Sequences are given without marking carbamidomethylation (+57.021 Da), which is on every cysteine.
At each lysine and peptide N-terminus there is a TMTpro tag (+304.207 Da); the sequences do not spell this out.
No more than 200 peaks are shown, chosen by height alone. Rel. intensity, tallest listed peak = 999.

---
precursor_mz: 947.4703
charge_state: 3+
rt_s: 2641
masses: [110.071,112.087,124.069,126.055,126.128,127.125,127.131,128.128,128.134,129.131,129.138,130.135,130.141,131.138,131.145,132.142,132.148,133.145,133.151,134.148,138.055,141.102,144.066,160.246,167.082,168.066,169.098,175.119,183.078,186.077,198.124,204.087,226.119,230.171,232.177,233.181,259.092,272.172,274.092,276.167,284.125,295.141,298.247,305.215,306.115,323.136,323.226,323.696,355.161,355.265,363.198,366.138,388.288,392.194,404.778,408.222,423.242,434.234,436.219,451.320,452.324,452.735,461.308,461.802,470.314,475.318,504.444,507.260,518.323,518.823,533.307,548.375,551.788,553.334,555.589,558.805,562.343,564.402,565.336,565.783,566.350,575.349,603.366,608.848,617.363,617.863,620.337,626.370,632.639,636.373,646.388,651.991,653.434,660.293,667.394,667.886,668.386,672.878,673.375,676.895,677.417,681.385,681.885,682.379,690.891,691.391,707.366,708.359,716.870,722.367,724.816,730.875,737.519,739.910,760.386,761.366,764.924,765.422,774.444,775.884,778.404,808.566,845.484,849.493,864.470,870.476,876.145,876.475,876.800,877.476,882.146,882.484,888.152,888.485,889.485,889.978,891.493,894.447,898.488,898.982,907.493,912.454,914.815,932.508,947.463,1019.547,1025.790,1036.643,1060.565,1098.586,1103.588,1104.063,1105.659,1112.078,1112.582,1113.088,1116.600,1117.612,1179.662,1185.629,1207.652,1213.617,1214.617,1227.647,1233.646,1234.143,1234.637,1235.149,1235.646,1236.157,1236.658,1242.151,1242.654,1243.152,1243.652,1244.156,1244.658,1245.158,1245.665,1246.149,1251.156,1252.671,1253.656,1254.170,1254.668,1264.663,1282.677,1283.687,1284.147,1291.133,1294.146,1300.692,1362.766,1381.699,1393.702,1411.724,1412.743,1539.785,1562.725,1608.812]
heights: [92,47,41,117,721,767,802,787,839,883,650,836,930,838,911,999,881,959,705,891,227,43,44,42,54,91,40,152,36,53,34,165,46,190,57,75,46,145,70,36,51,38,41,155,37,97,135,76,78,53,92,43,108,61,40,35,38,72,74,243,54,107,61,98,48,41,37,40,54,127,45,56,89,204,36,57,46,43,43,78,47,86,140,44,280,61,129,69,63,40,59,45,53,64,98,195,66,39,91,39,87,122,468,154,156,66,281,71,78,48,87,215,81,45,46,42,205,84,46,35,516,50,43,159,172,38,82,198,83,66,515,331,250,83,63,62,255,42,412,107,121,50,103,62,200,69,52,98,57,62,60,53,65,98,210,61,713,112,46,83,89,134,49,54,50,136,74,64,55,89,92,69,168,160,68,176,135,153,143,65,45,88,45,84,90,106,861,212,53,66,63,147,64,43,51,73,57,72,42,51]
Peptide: KANNS(ph)QEPS(ph)PQLASSVASTR
Est. probability: 0.99
Mods: phosphorylation on S5 and phosphorylation on S9
Formula: C100[13C]14H194N30[15N]4O45P2
Calculated mass: 2839.3764 Da
Matched intensity: 62%
Bond coverage: 16 of 19
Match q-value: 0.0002
Source protein: PDZ and LIM domain protein 5 (PDLIM5, Q96HC4)
Protein positions: 305-324
Residues the ladder does not order: S5-E7, P8-S9
Fragment matches:
| m/z | ion |
|---|---|
| 175.119 | y1 |
| 276.167 | y2 |
| 363.198 | y3 |
| 434.234 | y4 |
| 533.307 | y5 |
| 620.337 | y6 |
| 707.366 | y7 |
| 778.404 | y8 |
| 891.493 | y9 |
| 1019.547 | y10 |
| 1116.600 | y11 |
| 558.805 | y11²⁺ |
| 737.519 | b1 |
| 404.778 | b2²⁺ |
| 461.802 | b3²⁺ |
| 1036.643 | b4 |
| 518.823 | b4²⁺ |
| 730.875 | b7²⁺ |
| 760.386 | y8-H2O |
| 1098.586 | y11-H2O |
| 1282.677 | y13-H3PO4 |
| 1411.724 | y14-H3PO4 |
| 1105.659 | b5-H3PO4 |
| 1185.629 | b5-H2O |
| 553.334 | b5-H3PO4²⁺ |
| 617.363 | b6-H3PO4²⁺ |
| 1362.766 | b7-H3PO4 |
| 681.885 | b7-H3PO4²⁺ |
| 722.367 | b7-NH3²⁺ |
| 1539.785 | b8-H2O |
| 1234.143 | b18-H3PO4²⁺ |
| 914.815 | precursor-H3PO4³⁺ |
| 947.463 | precursor³⁺ |
| 355.161 | internal QEP |
| 112.087 | immonium R-NH3 |
| 305.215 | tag ion |
| 126.128 | reporter ion |
| 127.125 | reporter ion |
| 127.131 | reporter ion |
| 128.128 | reporter ion |
| 128.134 | reporter ion |
| 129.131 | reporter ion |
| 129.138 | reporter ion |
| 130.135 | reporter ion |
| 130.141 | reporter ion |
| 131.138 | reporter ion |
| 131.145 | reporter ion |
| 132.142 | reporter ion |
| 132.148 | reporter ion |
| 133.145 | reporter ion |
| 133.151 | reporter ion |
| 134.148 | reporter ion |
| 617.863 | b6-H3PO4²⁺ isotope |
| 1117.612 | y11 isotope |
| 1234.637 | b18-H3PO4²⁺ isotope |
| 1235.149 | b18-H3PO4²⁺ 2nd isotope |
| 1235.646 | b18-H3PO4²⁺ 3rd isotope |
| 1283.687 | y13-H3PO4 isotope |

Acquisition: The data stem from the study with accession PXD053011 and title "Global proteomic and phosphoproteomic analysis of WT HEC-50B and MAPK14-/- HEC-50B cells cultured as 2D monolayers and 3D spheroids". Organism: Homo sapiens. Conditions of this sample: strain: HEC-50B; material: cells; time: 12 days culture; extract: phosphopeptides (Fe-NTA enrichment); mixed conditions: wild type and MAPK14 knockout, 2D monolayer and 3D spheroid; fraction: 4. Protease for the digest: trypsin. Acquisition: HCD on Orbitrap Exploris 480.